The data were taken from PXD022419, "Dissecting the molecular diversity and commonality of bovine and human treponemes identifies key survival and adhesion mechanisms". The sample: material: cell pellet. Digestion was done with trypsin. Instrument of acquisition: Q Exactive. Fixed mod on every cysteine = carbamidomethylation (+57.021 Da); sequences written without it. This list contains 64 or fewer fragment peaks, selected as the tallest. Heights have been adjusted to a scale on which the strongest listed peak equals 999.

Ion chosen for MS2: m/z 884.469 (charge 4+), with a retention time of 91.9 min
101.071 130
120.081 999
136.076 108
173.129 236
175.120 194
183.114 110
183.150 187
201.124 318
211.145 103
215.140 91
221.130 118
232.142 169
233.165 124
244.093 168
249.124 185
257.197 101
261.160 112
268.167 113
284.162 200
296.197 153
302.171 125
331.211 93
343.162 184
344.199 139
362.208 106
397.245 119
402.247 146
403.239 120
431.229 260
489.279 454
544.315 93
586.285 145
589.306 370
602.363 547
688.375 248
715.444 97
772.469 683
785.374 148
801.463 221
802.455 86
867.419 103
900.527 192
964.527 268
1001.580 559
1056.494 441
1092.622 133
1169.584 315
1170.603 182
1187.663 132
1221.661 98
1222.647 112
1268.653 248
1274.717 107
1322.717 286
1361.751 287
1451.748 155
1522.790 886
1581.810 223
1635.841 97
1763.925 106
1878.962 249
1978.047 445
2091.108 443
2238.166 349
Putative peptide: LGNSDVAQVGDIVFAIGSPLGYSSSVTQGIISAVGR
Conf.: 99%
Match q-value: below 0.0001
Source protein: Do family serine endopeptidase (FUT82_02860, A0A0B7GXS8)
Protein positions: 191-226
Identified fragments: 101.071 = immonium Q, 120.081 = immonium F, 136.076 = immonium Y, 175.120 = y1, 183.150 = internal PL-28, 211.145 = internal PL, 232.142 = y2, 268.167 = internal PLG, 331.211 = y3, 402.247 = y4, 431.229 = internal PLGY, 489.279 = y5, 586.285 = b6, 602.363 = y6, 715.444 = y7, 772.469 = y8, 785.374 = b8, 867.419 = b9-17, 900.527 = y9, 1001.580 = y10, 1056.494 = b11, 1169.584 = b12, 1187.663 = y12, 1268.653 = b13, 1274.717 = y13, 1361.751 = y14, 1581.810 = y16, 1878.962 = y19
Likely interfering peptide: ISLTFIVDQIAETEKYLVSNNVR, 3+, precursor 884.82. Ions: 201.124 = b2, 589.306 = y5, 688.375 = y6, 801.463 = y7, 964.527 = y8, 1092.622 = y9, 1221.661 = y10, 1322.717 = y11, 1451.748 = y12, 1522.790 = y13, 1763.925 = y15, 2091.108 = y18